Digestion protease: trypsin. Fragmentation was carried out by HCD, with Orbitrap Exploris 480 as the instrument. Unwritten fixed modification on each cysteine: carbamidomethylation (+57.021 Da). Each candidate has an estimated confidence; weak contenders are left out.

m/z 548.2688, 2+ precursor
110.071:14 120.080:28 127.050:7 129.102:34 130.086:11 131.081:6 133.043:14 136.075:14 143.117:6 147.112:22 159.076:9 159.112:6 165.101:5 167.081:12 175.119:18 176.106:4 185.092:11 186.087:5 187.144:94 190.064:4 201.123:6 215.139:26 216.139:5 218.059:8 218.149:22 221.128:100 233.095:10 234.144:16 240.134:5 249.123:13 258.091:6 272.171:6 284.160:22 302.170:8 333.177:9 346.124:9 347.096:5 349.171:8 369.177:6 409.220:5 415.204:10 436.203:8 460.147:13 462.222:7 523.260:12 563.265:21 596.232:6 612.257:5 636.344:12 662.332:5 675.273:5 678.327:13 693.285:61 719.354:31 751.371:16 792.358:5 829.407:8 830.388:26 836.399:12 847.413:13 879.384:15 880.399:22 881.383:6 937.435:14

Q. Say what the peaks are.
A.
- y1 +K, 147.11
- y2 +A, 218.15
- y3 +D, 333.18
- y4 +E, 462.22
- y5 +T, 563.27
- y6 +V, 662.33
- y7 +G, 719.35
- y8 +Q, 847.41
- b2 +TF, 249.12
- y1-H2O, 129.10
- y1-NH3, 130.09
- y2-NH3, 201.12
- y8-H2O, 829.41
- y8-NH3, 830.39
- y8-H2O(2+), 415.20
- a2, 221.13
- TED internal, 346.12
- Imm-F, 120.08

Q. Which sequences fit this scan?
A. TFQGVTEDAK
Est. probability: 99%
Likely co-fragmented peptide: TLSVPCSDSK (2+, m/z 547.26): b2 215.14, y2 234.14, b3 302.17, y3 349.17, y4 436.20, y5 596.23, y6 693.29, y7 792.36, y8 879.38